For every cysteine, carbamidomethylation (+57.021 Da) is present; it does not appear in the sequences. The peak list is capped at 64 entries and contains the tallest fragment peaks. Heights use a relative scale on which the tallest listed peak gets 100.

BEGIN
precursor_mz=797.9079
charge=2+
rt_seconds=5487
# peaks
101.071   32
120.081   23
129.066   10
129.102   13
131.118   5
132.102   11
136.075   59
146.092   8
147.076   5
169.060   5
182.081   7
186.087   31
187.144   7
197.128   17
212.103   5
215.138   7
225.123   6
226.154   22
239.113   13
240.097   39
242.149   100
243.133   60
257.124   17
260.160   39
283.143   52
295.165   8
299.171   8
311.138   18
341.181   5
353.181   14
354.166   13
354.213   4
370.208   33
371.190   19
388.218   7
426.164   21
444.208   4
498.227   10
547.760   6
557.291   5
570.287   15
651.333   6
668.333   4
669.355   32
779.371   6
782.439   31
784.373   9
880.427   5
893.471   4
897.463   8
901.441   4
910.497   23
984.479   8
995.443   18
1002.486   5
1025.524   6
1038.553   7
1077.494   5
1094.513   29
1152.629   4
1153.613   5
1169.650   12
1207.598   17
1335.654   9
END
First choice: YFDPKQTDVLQQL, almost certain, 99%
Calculated mass: 1593.8039 Da; Intensity explained: 67%; Source protein: Cytoplasmic dynein 1 heavy chain 1 (DYNC1H1, Q14204); Precursor neutral mass: 1593.801 Da
Fragment annotation:
101.071 imm. Q
120.081 imm. F
132.102 y1
136.075 imm. Y
226.154 int(PK)
242.149 y2-H2O
243.133 y2-NH3
257.124 int(QQ)
260.160 y2
283.143 a2
311.138 b2
341.181 int(DPK)
354.213 int(PKQ)
370.208 y3-H2O
371.190 y3-NH3
388.218 y3
426.164 b3
444.208 int(QTDV)
498.227 b8(2+)
547.760 b9(2+)
570.287 int(PKQTD)
668.333 b11(2+)
669.355 int(PKQTDV)
779.371 b6
995.443 b8
1077.494 b9-NH3
1094.513 b9
1152.629 y10-NH3
1169.650 y10
1207.598 b10
1335.654 b11

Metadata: The sample material stems from Homo sapiens. Sample details: material: prefrontal cortex, sarkosyl-insoluble filament extract; clinical group: FTLD-TDP type C; extract: sarkosyl-insoluble, chymotrypsin digest; fraction: 4. The peptides result from digestion with chymotrypsin. Mass spectrometer: Q Exactive Plus. Fragmentation method: HCD.